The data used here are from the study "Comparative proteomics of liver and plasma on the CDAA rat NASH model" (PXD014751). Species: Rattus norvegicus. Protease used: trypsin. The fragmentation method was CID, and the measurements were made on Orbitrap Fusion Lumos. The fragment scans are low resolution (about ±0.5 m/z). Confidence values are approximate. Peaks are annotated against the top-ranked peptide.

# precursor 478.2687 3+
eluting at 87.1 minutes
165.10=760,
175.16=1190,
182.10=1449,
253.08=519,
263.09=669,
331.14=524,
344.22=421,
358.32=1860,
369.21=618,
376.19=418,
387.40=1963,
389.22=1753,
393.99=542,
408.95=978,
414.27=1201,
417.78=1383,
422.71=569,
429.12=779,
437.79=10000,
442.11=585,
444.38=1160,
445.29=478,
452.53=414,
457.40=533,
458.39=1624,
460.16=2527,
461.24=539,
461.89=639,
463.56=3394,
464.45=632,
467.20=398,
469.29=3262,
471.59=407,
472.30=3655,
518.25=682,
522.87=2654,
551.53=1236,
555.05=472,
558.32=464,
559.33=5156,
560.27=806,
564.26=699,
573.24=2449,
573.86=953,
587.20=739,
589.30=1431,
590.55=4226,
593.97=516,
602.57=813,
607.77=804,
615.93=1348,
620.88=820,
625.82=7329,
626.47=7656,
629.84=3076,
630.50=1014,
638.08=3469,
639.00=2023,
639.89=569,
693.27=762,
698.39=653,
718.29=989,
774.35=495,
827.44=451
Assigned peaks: 175.16 y(1); 389.22 y(3); 518.25 y(4); 589.30 y(5); 718.29 y(6); 437.79 y(7)^2+; 331.14 b(1); 444.38 b(2); 559.33 b(3); 358.32 b(4)^2+; 422.71 b(5)^2+; 458.39 b(6)^2+; 522.87 b(7)^2+; 573.24 b(8)^2+; 629.84 b(9)^2+; 698.39 b(4)-NH3; 620.88 b(9)-H2O^2+; 472.30 precursor-H2O^3+; 445.29 b(2) 13C; 560.27 b(3) 13C
Candidate sequences:
1. (+229.16)-TLDREAETIR | firm
Formula: C57[13C]4H106N17[15N]O21
Calculated monoisotopic mass: 1431.7884 Da
Mass error: -2.9 ppm
Bonds covered: 9 of 9
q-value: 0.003
Taxon: Rattus norvegicus
Neutral mass: 1431.784 Da
Residues the ladder does not order: none